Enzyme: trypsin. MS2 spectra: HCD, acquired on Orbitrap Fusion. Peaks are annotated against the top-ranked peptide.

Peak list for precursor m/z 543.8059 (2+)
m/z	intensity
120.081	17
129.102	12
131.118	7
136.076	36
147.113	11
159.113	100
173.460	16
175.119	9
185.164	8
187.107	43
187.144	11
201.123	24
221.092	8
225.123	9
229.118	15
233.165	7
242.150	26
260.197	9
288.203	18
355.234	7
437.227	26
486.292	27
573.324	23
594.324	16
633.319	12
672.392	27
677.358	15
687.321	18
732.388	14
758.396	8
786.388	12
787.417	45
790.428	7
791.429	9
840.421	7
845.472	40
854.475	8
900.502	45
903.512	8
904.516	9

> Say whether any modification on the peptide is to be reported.
No, nothing to report.

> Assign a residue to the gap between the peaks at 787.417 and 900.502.
Gap of 113.085 observed, consistent with residue mass 113.084 for leucine or isoleucine (L/I).

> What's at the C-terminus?
That is lysine (K).

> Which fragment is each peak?
147.113 y1; 260.197 y2; 486.292 y4; 573.324 y5; 672.392 y6; 787.417 y7; 900.502 y8; 187.107 b2; 129.102 y1-H2O; 159.113 a2; 201.123 int. ID-CO; 229.118 int. ID

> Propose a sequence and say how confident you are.
1) SVIDVSPELK, very high, 99%

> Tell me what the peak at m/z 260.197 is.
At m/z 260.197: y2, corresponding to the last 2 residues (LK), charge 1+.